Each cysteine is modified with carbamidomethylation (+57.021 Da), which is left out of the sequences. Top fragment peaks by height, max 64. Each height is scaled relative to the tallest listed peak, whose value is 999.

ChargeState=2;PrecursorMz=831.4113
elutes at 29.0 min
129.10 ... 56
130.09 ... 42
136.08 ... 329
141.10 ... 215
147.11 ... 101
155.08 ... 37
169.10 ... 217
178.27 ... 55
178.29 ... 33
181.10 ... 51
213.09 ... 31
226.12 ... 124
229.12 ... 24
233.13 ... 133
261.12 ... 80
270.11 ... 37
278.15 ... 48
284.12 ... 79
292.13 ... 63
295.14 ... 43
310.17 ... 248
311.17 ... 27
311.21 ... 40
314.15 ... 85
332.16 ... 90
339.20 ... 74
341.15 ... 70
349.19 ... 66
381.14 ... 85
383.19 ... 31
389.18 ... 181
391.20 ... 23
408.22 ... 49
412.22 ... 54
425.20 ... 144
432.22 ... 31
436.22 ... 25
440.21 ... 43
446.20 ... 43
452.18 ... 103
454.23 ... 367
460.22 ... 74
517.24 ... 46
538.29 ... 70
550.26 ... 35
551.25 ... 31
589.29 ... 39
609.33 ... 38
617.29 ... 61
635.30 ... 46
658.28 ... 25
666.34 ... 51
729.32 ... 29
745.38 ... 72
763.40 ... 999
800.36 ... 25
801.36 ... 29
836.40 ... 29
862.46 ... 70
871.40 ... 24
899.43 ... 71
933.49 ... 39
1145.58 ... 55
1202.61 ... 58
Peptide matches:
1) APYQGPDAVPGALDYK	near certain
Monoisotopic mass: 1660.8097 Da; Matched intensity: 82%; Cleavages seen: 13 of 15; Protein's organism: Homo sapiens; Measured neutral mass: 1660.808 Da
What each peak is:
129.10 ... 56 <y1-H2O>
130.09 ... 42 <y1-NH3>
136.08 ... 329 <immonium Y>
141.10 ... 215 <a2>
147.11 ... 101 <y1>
155.08 ... 37 <int. GP>
169.10 ... 217 <b2>
178.27 ... 55 <?>
178.29 ... 33 <?>
181.10 ... 51 <?>
213.09 ... 31 <int. PD>
226.12 ... 124 <int. PGA>
229.12 ... 24 <int. LD>
233.13 ... 133 <int. PY-CO>
261.12 ... 80 <int. PY>
270.11 ... 37 <int. GPD>
278.15 ... 48 <?>
284.12 ... 79 <int. PDA>
292.13 ... 63 <int. YQ>
295.14 ... 43 <?>
310.17 ... 248 <y2>
311.17 ... 27 <?>
311.21 ... 40 <?>
314.15 ... 85 <b3-H2O>
332.16 ... 90 <b3>
339.20 ... 74 <int. PGAL>
341.15 ... 70 <int. GPDA>
349.19 ... 66 <?>
381.14 ... 85 <?>
383.19 ... 31 <int. PDAV>
389.18 ... 181 <int. PYQ>
391.20 ... 23 <?>
408.22 ... 49 <?>
412.22 ... 54 <?>
425.20 ... 144 <y3>
432.22 ... 31 <a4>
436.22 ... 25 <?>
440.21 ... 43 <?>
446.20 ... 43 <int. PYQG>
452.18 ... 103 <?>
454.23 ... 367 <int. PGALD>
460.22 ... 74 <b4>
517.24 ... 46 <b5>
538.29 ... 70 <y4>
550.26 ... 35 <?>
551.25 ... 31 <?>
589.29 ... 39 <?>
609.33 ... 38 <y5>
617.29 ... 61 <int. PGALDY>
635.30 ... 46 <?>
658.28 ... 25 <int. PYQGPD>
666.34 ... 51 <y6>
729.32 ... 29 <b7>
745.38 ... 72 <y7-H2O>
763.40 ... 999 <y7>
800.36 ... 25 <b8>
801.36 ... 29 <?>
836.40 ... 29 <?>
862.46 ... 70 <y8>
871.40 ... 24 <?>
899.43 ... 71 <b9>
933.49 ... 39 <?>
1145.58 ... 55 <y11>
1202.61 ... 58 <y12>

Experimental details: Sample: Homo sapiens. The sample: material: conditioned medium; strain: leader subpopulation. For digestion, trypsin was used. For these measurements the instrument was Thermo Orbitrap Fusion Lumos Tribrid and fragmentation was done by HCD.